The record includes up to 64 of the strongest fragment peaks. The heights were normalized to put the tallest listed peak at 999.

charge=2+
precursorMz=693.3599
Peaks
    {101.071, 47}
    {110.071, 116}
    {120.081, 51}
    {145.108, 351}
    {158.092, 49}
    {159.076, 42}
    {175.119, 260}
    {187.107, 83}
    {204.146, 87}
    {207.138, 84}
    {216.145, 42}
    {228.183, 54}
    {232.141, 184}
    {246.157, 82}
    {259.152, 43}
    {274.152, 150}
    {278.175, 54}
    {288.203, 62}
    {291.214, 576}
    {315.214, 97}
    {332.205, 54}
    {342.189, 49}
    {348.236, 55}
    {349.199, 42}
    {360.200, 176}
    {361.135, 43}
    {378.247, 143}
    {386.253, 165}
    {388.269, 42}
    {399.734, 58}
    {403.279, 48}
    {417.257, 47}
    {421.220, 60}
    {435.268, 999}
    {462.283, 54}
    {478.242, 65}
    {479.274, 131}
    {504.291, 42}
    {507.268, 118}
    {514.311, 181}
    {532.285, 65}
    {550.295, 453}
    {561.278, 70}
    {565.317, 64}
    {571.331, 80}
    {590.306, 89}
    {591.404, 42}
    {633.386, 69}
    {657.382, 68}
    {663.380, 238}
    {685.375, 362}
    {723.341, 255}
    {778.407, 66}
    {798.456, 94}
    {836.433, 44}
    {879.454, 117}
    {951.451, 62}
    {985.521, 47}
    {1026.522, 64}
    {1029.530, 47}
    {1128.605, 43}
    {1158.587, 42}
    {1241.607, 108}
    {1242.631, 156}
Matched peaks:
| m/z | ion |
|---|---|
| 291.214 | y1 |
| 378.247 | y2 |
| 435.268 | y3 |
| 550.295 | y4 |
| 663.380 | y5 |
| 778.407 | y6 |
| 879.454 | y7 |
| 1026.522 | y8 |
| 232.141 | b1 |
| 360.200 | b2 |
| 507.268 | b3 |
| 723.341 | b5 |
| 836.433 | b6 |
| 951.451 | b7 |
| 417.257 | y3-H2O |
| 532.285 | y4-H2O |
| 342.189 | b2-H2O |
| 590.306 | b4-H2O |
| 204.146 | a1 |
| 332.205 | a2 |
| 479.274 | a3 |
| 101.071 | Imm-Q |
| 120.081 | Imm-F |
| 145.108 | intact tag |
Interpretation: (itraq4)-SQFTDLN(deam)GSK(itraq4) (high, 99%)
Mods: an iTRAQ 4-plex tag on the N-terminus, deamidation on N7 and an iTRAQ 4-plex tag on K10 | Chemical formula: C54[13C]6H96N14[15N]2O21 | Calculated monoisotopic mass: 1384.7078 Da | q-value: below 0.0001 | Source protein: Cilia- and flagella-associated protein 95 (Cfap95, Q9CQC3) | Position in protein: 185-194 | Species: Mus musculus

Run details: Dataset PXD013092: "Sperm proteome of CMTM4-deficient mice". Organism(s): Mus musculus. For digestion, trypsin was used. Measured on Q Exactive.